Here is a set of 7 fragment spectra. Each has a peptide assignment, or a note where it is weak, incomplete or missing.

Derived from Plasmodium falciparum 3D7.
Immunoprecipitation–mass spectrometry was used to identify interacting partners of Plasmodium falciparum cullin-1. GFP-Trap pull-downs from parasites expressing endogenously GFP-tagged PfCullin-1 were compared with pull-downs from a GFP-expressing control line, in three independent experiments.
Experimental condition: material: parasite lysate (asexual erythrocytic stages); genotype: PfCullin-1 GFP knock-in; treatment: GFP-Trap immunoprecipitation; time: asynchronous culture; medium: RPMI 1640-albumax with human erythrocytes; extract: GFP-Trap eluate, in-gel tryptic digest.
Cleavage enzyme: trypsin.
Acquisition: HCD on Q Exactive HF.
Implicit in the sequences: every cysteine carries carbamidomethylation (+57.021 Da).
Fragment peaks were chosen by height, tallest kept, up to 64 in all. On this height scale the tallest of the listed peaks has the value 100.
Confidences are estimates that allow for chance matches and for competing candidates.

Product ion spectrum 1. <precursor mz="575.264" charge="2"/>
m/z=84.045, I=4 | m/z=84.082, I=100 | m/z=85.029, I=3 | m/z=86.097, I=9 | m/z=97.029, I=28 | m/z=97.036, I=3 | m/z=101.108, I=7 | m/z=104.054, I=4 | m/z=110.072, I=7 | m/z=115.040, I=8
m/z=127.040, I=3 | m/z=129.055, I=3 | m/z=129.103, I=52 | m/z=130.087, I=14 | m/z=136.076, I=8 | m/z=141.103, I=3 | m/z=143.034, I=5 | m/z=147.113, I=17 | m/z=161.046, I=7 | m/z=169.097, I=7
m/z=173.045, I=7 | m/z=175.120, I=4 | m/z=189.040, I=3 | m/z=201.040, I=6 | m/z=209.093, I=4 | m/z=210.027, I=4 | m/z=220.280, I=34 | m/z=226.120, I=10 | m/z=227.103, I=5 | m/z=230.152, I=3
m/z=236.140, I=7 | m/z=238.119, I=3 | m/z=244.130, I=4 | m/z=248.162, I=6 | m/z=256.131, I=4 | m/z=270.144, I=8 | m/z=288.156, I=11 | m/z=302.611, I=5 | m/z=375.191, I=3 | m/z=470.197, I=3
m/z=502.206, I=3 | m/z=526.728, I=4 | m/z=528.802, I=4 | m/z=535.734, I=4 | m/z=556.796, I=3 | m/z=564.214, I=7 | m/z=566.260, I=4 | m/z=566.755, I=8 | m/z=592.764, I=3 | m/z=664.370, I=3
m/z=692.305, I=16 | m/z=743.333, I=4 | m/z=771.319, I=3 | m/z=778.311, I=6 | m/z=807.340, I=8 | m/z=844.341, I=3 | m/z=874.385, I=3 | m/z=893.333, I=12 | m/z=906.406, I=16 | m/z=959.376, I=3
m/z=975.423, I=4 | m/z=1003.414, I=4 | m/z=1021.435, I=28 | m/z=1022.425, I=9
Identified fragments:
84.08: immonium K-NH3
129.10: y1-H2O
1021.44: y9
147.11: y1
906.41: y8
130.09: y1-NH3
226.12: b2-H2O
807.34: y7
136.08: immonium Y
566.76: parent-NH3(2+)
101.11: a1
248.16: y2
227.10: b2-NH3
743.33: a7
1003.41: b9
566.26: parent-H2O(2+)
244.13: b2
975.42: a9
104.05: immonium M
771.32: b7
230.15: y2-H2O
502.21: b9(2+)
Top hit: KDVDGAYMTK, carrying a sodium ion in place of a proton (+21.982 Da) at an undetermined site
Est. probability: 0.90

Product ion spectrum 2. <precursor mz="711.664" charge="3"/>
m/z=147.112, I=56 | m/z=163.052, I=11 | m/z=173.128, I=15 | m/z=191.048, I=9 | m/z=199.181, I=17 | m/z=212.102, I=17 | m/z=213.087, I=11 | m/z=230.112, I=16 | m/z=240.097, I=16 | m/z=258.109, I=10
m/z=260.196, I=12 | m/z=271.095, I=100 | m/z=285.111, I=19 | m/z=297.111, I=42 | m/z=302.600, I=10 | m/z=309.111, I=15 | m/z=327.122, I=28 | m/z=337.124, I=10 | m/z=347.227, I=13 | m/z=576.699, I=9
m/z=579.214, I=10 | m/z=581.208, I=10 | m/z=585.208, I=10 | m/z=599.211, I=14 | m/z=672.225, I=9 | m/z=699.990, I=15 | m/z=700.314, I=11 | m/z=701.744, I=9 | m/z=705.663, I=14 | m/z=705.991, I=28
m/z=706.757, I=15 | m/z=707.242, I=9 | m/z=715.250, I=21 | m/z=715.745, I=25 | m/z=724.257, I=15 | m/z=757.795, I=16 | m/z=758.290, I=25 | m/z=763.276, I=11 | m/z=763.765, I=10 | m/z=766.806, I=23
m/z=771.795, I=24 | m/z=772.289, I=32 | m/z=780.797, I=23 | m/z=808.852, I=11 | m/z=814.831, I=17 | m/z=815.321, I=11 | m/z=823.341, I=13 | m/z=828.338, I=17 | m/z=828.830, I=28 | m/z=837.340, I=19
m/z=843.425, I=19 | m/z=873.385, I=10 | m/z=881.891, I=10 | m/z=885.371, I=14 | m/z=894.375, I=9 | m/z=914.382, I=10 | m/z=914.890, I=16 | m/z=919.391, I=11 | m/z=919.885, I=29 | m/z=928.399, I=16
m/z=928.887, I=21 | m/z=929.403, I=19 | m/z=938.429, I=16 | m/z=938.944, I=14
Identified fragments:
147.11: y1
705.99: parent-NH3(3+)
240.10: b2-H2O
938.43: y15(2+)
230.11: a2
705.66: parent-H2O(3+)
347.23: y3
260.20: y2
258.11: b2
881.89: y14(2+)
873.39: y14-NH3(2+)
Top hit: QEIECQNQEYSLLLSIK plus a calcium ion in place of two protons (+37.947 Da), site not determined
Est. probability: 0.35

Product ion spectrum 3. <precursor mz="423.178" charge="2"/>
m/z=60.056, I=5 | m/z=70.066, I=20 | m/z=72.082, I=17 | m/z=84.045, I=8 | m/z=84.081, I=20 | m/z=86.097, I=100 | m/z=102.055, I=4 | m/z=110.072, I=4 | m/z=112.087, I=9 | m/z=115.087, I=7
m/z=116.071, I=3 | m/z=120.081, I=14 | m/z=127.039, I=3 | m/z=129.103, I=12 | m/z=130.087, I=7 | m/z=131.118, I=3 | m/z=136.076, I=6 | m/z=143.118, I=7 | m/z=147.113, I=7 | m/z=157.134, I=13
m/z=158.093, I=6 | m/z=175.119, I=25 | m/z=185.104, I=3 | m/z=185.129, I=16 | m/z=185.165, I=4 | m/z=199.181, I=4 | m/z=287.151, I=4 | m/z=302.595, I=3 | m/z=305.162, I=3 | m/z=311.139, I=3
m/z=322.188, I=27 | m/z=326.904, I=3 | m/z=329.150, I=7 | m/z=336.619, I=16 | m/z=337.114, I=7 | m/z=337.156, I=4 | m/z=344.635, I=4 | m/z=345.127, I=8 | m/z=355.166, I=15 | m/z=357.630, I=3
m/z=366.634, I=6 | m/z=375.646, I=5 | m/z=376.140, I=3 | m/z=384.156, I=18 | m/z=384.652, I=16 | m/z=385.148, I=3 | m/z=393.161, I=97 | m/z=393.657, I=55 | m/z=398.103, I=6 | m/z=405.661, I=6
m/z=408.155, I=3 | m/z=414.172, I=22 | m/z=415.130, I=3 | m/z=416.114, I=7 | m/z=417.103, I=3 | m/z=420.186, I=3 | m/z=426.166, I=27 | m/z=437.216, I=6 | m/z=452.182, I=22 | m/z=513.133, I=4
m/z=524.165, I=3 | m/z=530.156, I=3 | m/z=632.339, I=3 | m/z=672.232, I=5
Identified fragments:
86.10: immonium L/I
322.19: y2
175.12: y1
414.17: parent-H2O(2+)
185.13: b2
120.08: immonium F
157.13: a2
112.09: immonium R-NH3
158.09: y1-NH3
366.63: y6(2+)
357.63: y6-H2O(2+)
524.17: b5
305.16: y2-NH3
Top hit: LAADDFR with a calcium ion in place of two protons (+37.947 Da); the site is not settled
Est. probability: 0.40

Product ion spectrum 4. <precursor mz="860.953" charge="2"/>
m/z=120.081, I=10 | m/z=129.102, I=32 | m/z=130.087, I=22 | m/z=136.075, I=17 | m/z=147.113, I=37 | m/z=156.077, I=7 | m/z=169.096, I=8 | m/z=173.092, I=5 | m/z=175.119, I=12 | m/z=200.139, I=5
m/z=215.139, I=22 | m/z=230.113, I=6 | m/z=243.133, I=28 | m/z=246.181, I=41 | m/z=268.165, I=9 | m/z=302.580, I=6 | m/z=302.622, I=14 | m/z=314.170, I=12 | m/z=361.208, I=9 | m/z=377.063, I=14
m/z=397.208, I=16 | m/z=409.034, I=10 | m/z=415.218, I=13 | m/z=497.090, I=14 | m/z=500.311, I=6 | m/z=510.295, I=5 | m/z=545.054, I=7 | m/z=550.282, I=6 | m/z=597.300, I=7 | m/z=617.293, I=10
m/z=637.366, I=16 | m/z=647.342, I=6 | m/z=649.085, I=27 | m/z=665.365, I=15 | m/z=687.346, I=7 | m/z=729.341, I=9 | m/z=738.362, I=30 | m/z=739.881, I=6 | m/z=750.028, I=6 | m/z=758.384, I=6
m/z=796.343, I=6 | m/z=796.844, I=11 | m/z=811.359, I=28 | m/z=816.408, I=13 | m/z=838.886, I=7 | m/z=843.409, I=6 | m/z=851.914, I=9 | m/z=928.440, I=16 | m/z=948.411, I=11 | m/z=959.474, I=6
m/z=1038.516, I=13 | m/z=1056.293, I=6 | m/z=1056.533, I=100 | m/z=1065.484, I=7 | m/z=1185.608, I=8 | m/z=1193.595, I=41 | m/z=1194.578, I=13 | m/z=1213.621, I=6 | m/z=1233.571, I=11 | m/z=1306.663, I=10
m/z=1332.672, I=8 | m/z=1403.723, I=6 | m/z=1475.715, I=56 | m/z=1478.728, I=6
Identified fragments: no assignments
Top hit: no peptide assigned

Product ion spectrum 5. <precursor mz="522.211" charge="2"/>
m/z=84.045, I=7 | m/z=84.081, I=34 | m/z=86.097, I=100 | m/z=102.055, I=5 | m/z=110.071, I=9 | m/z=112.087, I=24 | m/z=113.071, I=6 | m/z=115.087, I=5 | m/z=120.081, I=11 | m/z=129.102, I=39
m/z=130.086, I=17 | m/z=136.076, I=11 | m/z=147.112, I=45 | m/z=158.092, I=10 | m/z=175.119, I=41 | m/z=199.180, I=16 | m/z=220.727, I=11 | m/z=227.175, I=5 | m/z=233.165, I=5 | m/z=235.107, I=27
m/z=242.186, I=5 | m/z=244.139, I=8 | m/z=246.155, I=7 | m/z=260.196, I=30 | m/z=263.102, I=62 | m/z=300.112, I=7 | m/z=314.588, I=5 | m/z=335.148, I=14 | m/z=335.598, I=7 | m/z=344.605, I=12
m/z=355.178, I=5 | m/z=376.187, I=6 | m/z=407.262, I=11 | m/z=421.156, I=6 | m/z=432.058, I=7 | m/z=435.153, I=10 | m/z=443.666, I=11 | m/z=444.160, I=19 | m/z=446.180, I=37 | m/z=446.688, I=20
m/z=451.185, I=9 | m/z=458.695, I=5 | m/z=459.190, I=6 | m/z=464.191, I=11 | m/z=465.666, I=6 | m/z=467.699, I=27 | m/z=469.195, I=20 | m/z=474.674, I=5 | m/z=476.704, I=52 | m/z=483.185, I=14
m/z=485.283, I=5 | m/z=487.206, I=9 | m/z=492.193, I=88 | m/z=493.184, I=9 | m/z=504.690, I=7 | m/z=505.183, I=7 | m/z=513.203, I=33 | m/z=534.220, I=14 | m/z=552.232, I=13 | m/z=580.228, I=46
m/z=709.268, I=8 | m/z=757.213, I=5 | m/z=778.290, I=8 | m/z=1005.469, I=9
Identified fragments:
86.10: immonium L/I
580.23: b5
175.12: y1
446.18: y3-H2O
513.20: parent-H2O(2+)
112.09: immonium R-NH3
199.18: a2
335.15: y2
552.23: a5
464.19: y3
158.09: y1-NH3
451.19: b4
709.27: b6
84.05: immonium E-H2O
465.67: y7(2+)
102.06: immonium E
227.18: b2
Top hit: LLEGEECR + a calcium ion in place of two protons (+37.947 Da) (site open)
Est. probability: 0.90

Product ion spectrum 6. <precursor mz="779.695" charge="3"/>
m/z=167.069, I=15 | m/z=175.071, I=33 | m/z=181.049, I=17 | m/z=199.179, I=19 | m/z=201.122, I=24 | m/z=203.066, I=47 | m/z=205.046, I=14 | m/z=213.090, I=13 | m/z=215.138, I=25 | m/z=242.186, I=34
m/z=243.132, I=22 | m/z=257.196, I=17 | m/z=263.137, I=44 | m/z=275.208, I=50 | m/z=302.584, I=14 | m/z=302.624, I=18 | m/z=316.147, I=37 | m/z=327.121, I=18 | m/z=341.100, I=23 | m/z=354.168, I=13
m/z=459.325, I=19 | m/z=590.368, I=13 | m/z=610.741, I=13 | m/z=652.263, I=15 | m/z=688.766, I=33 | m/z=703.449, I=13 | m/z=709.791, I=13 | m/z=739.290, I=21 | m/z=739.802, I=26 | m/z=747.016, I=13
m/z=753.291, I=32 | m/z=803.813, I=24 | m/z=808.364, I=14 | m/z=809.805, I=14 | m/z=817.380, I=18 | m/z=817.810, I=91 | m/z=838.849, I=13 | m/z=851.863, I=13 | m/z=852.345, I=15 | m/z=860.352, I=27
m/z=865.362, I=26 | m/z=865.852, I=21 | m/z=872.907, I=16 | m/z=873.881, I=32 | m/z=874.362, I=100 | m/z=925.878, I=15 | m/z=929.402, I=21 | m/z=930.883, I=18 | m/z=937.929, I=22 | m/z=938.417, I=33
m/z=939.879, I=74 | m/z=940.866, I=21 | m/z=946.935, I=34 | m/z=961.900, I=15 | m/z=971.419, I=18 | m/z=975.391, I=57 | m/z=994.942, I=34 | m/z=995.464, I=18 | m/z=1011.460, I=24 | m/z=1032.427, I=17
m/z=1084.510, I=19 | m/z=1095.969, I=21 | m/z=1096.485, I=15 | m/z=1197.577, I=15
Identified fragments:
275.21: y2
203.07: b2
316.15: b3
946.94: y15(2+)
938.42: y15-NH3(2+)
175.07: a2
1011.46: y16(2+)
937.93: y15-H2O(2+)
1095.97: b18(2+)
459.33: y4
817.38: y13(2+)
257.20: y2-H2O
872.91: y14-NH3(2+)
703.45: y6
590.37: y5
Top hit: SDLEMQYETLQEELMALKK, carrying a calcium ion in place of two protons (+37.947 Da) at an undetermined site
Est. probability: 0.90

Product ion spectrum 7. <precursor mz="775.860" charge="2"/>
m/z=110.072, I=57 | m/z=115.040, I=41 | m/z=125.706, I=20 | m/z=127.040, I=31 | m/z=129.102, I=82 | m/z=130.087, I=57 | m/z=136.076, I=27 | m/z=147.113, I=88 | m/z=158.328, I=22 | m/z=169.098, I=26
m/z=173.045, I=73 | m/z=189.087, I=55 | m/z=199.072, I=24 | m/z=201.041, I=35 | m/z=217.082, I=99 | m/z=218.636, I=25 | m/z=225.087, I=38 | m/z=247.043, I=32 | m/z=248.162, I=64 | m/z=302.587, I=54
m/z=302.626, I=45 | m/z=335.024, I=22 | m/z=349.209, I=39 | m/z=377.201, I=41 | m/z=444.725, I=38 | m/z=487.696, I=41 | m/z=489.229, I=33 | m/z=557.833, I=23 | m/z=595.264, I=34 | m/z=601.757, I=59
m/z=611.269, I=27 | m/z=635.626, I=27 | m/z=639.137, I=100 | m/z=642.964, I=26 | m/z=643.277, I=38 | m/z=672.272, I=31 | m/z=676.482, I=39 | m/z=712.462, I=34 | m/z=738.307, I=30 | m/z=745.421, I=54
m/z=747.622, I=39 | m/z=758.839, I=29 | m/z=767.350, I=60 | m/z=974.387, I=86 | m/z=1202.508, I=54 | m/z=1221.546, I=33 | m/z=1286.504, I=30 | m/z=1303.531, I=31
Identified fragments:
217.08: b2
147.11: y1
974.39: b8
129.10: y1-H2O
248.16: y2
767.35: parent-NH3(2+)
601.76: b10(2+)
110.07: immonium H
130.09: y1-NH3
189.09: a2
1202.51: b10
487.70: b8(2+)
349.21: y3
643.28: b11-H2O(2+)
1221.55: y10
1303.53: b11
1286.50: b11-NH3
611.27: y10(2+)
199.07: b2-H2O
Top hit: SELNQQHDVETTK with a sodium ion in place of a proton (+21.982 Da); the site is not settled
Est. probability: 0.90